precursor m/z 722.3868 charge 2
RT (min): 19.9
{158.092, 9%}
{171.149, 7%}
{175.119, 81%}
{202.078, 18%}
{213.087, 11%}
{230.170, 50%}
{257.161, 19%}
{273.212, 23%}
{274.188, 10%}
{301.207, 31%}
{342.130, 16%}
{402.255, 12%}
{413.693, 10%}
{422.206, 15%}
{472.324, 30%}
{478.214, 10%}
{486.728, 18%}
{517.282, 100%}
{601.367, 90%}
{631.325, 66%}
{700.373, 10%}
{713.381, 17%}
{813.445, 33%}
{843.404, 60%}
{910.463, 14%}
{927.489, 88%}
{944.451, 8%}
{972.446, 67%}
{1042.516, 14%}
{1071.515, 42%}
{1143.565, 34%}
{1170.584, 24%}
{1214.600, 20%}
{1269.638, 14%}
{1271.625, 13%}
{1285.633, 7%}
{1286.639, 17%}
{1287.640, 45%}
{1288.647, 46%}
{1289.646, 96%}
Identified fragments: 158.092 is y1-NH3, 175.119 is y1, 213.087 is internal-PD, 230.170 is whole tag, 257.161 is y2-NH3, 273.212 is a1, 274.188 is y2, 301.207 is b1, 342.130 is internal-PDE, 402.255 is b2, 472.324 is y4, 517.282 is b3, 601.367 is y5, 631.325 is b4, 713.381 is p-H2O++, 813.445 is y7, 843.404 is b6, 910.463 is y8-NH3, 927.489 is y8, 944.451 is a7, 972.446 is b7, 1042.516 is y9, 1071.515 is b8, 1143.565 is y10, 1170.584 is b9
Sequence: (tmt)-ATDNPDEVVVR [near certain]
Mods: a TMT 6/10/11-plex tag on the N-terminus; Formula: C58[13C]4H103N16[15N]O22; Precursor error: +1.5 ppm; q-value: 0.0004; From protein: Phosphoribosylaminoimidazole-succinocarboxamide synthase (purC, A0A5R9PVF7); Measured neutral mass: 1442.759 Da; Order not fixed by the main ion series: P5-D6

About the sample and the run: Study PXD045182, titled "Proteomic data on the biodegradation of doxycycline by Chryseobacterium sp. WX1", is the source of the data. Sample origin: Chryseobacterium sp. P567. Recorded for this sample: strain: WX1; material: cells; time: 24 h; medium: doxycycline degradation medium. Digestion enzyme: trypsin. Spectra were recorded on Orbitrap Exploris 480 using HCD fragmentation.